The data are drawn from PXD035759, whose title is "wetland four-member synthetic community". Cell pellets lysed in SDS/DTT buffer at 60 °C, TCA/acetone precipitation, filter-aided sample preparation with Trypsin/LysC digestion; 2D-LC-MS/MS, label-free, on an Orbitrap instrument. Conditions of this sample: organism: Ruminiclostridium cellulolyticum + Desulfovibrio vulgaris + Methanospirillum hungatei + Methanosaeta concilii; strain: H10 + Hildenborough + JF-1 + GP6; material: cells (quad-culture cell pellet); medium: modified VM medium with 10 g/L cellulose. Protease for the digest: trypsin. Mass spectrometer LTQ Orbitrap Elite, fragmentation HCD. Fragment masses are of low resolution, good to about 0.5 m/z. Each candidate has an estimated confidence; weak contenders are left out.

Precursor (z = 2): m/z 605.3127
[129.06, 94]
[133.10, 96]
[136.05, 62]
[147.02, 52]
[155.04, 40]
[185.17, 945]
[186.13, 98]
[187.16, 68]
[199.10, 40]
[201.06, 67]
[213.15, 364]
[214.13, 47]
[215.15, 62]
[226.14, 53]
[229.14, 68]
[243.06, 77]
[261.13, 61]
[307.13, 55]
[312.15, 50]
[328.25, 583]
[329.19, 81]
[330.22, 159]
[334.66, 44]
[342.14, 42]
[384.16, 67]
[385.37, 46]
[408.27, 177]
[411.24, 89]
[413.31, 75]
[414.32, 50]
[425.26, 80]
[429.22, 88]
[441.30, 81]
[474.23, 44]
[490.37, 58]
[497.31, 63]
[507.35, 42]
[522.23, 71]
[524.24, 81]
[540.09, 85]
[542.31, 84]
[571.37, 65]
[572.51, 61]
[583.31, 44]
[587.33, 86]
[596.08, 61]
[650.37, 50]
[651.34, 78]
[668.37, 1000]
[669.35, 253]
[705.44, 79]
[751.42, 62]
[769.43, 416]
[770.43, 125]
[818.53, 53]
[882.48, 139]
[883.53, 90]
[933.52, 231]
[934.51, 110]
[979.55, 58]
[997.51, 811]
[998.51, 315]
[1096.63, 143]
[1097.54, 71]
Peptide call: IVDLTPYM[Oxidation]NK
ID confidence: 99%
PTMs: oxidation on M8
Chemical formula: C54H88N12O17S
Calculated monoisotopic mass: 1208.6111 Da
Error: -0.2 ppm
Intensity explained: 69%
Backbone bonds with an ion: 8 of 9
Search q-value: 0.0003
Organism: Ruminiclostridium cellulolyticum
Stretches of unproven order: N9-K10
Peak assignments:
ion	m/z
y5+	668.37
a2+	185.17
y8+	997.51
b3+	328.25
y6+	769.43
b2+	213.15
y8+ isotope	998.51
y5+ isotope	669.35
y3+	408.27
y9+	1096.63
y7+	882.48
y6+ isotope	770.43
y1-H2O+	129.06
y7+ isotope	883.53
b5+	542.31
b4+	441.30
y5-NH3+	651.34
a4+	413.31
y9+ isotope	1097.54
y4+	571.37
Imm-Y	136.05
y6-H2O+	751.42
y2+	261.13
y8-H2O+	979.55
y5-H2O+	650.37